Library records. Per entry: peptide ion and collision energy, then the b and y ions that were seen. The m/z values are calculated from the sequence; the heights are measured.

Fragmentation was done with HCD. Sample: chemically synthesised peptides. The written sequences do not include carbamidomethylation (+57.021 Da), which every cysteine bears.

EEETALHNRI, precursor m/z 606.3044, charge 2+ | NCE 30
132.102 22 y1
259.092 30 b2
402.246 47 y3
412.741 20 y7++
477.262 22 y8++
539.305 100 y4
540.757 40 b9++
541.783 22 y9++
652.389 62 y5
723.426 44 y6
824.474 31 y7
953.516 42 y8

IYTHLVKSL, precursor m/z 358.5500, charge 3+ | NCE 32
110.071 97 imm. H
132.102 62 y1
219.134 67 y2
347.229 68 y3
348.724 100 y6++
399.248 38 y7++
446.297 39 y4
471.774 6 b8++
480.779 6 y8++
515.261 61 b4
559.381 30 y5
696.440 27 y6
797.488 5 y7

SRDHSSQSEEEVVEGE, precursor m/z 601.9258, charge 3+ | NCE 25
148.060 21 y1
205.082 39 y2
334.124 12 y3
433.193 4 y4
496.226 1 b4
507.715 2 b9++
572.237 8 b10++
636.758 76 b11++
686.292 100 b12++
735.826 41 b13++
798.349 1 b7
800.348 32 b14++
828.858 8 b15++
1272.509 2 b11
1371.577 2 b12

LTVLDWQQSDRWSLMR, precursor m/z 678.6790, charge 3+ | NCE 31
175.119 7 y1
215.139 24 b2
314.207 6 b3
424.732 6 y6++
506.276 2 y4
525.761 2 y8++
589.790 6 y9++
653.820 13 y10++
692.355 2 y5
746.859 62 y11++
804.373 94 y12++
848.456 5 y6
860.915 100 y13++
910.449 93 y14++
960.973 33 y15++

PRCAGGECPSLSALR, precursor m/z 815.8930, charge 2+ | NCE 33
175.119 100 y1
254.161 60 b2
728.314 20 b7
743.441 40 y7
903.472 40 y8
1146.557 40 y11
1217.594 40 y12
1343.583 20 b13
1377.625 80 y13
1456.667 20 b14

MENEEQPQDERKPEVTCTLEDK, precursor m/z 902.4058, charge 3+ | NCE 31
147.113 10 y1
261.090 35 b2
262.140 26 y2
375.133 18 b3
391.182 9 y3
504.176 13 b4
504.266 6 y4
596.282 4 y10++
633.218 9 b5
660.329 2 y11++
738.380 9 y12++
761.277 6 b6
765.345 7 y6
802.901 19 y13++
860.415 7 y14++
866.392 12 y7
924.444 4 y15++
965.461 9 y8
972.970 100 y16++
1037.000 9 y17++
1094.503 2 y9
1101.521 19 y18++
1166.042 10 y19++
1191.556 14 y10
1223.064 21 y20++
1280.052 5 b21++
1287.585 6 y21++
1319.651 2 y11
1475.752 2 y12
1514.654 2 b12
1604.795 4 y13

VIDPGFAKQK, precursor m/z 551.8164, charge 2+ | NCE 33
147.113 23 y1
213.160 22 b2
275.171 6 y2
328.187 17 b3
388.227 67 y7++
403.266 10 y3
445.740 8 y8++
474.303 11 y4
502.282 4 y9++
621.372 8 y5
629.329 7 b6
678.393 21 y6
775.446 100 y7
890.473 33 y8
1003.557 4 y9

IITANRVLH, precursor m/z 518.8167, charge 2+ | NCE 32
156.077 62 y1
227.175 17 b2
269.161 5 y2
328.223 3 b3
405.733 17 y7++
462.275 11 y8++
638.373 9 y5
669.404 3 b6
709.410 14 y6
768.473 7 b7
810.458 100 y7
881.557 21 b8
923.542 10 y8

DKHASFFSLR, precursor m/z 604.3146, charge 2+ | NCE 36
175.119 15 y1
244.129 5 b2
288.203 3 y2
375.235 3 y3
381.188 3 b3
452.225 4 b4
482.754 40 y8++
522.303 6 y4
546.801 3 y9++
669.372 11 y5
756.404 61 y6
827.441 100 y7
964.500 24 y8

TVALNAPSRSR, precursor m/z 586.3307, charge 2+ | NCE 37
175.119 33 y1
201.123 100 b2
262.151 9 y2
272.160 84 b3
301.672 8 y5++
337.191 10 y6++
385.245 4 b4
394.212 8 y7++
450.754 23 y8++
486.273 50 y9++
535.807 17 y10++
570.325 4 b6
602.337 32 y5
673.374 16 y6
787.417 29 y7
900.501 13 y8
910.510 6 b9
971.538 27 y9
997.543 4 b10

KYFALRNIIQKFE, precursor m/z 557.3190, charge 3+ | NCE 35
148.060 44 y1
292.166 20 b2
295.129 100 y2
423.224 52 y3
439.234 12 b3
447.253 8 b7++
503.795 32 b8++
551.282 20 y4
560.337 24 b9++
580.843 8 y9++
616.362 68 y10++
624.367 28 b10++
664.366 8 y5
688.414 16 b11++
689.896 92 y11++
761.948 4 b12++
771.427 64 y12++
1006.583 8 b8
1231.716 4 y10
1247.726 16 b10

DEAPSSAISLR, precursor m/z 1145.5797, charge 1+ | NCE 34
175.119 43 y1
245.077 5 b2
288.203 7 y2
316.114 8 b3
375.235 8 y3
413.167 1 b4
488.319 5 y4
500.199 2 b5
559.356 6 y5
587.231 3 b6
646.388 4 y6
658.268 16 b7
733.420 2 y7
771.352 8 b8
830.473 14 y8
858.384 2 b9
901.510 61 y9
971.468 2 b10
1030.553 100 y10